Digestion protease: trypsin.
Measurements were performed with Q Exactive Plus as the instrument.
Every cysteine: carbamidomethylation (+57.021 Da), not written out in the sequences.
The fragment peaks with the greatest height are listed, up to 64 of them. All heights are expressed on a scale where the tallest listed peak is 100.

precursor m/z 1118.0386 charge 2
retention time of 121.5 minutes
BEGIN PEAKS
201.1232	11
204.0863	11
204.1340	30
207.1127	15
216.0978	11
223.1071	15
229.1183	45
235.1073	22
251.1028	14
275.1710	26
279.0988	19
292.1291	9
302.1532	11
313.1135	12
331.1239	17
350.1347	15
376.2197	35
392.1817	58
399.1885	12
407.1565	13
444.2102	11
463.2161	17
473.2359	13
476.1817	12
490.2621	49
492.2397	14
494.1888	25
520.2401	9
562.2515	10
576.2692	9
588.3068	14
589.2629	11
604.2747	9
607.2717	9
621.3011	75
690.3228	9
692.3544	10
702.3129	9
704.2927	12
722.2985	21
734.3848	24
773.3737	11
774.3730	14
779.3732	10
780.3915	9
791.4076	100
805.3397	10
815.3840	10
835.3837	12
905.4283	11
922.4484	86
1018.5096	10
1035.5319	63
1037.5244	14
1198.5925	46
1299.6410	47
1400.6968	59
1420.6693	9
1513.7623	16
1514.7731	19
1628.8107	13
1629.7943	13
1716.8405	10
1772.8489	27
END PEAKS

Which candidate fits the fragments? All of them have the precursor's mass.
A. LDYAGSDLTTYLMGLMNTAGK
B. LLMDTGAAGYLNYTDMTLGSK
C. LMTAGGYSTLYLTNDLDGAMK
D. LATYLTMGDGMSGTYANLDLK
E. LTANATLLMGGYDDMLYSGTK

The answer is A. Number of matched b and y ions: 22 for A, 2 for B, 0 for C, 0 for D and 0 for E.

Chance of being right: 0.99
Peak labels: {"201.1232": "a2", "204.1340": "y2", "207.1127": "int. YA-CO", "216.0978": "int. NT", "229.1183": "b2", "235.1073": "int. YA", "251.1028": "int. DY-CO", "275.1710": "y3", "279.0988": "int. DY", "292.1291": "int. YAG", "302.1532": "int. LMG", "331.1239": "int. AGSD", "350.1347": "int. DYA", "376.2197": "y4", "392.1817": "b3", "407.1565": "int. DYAG", "463.2161": "b4", "473.2359": "y5-NH3", "490.2621": "y5", "520.2401": "b5", "589.2629": "b6-H2O", "604.2747": "y6-NH3", "607.2717": "b6", "621.3011": "y6", "704.2927": "b7-H2O", "722.2985": "b7", "734.3848": "y7", "791.4076": "y8", "835.3837": "b8", "905.4283": "y9-NH3", "922.4484": "y9", "1018.5096": "y10-NH3", "1035.5319": "y10", "1198.5925": "y11", "1299.6410": "y12", "1400.6968": "y13", "1513.7623": "y14", "1514.7731": "y14 isotope", "1628.8107": "y15", "1772.8489": "y17"}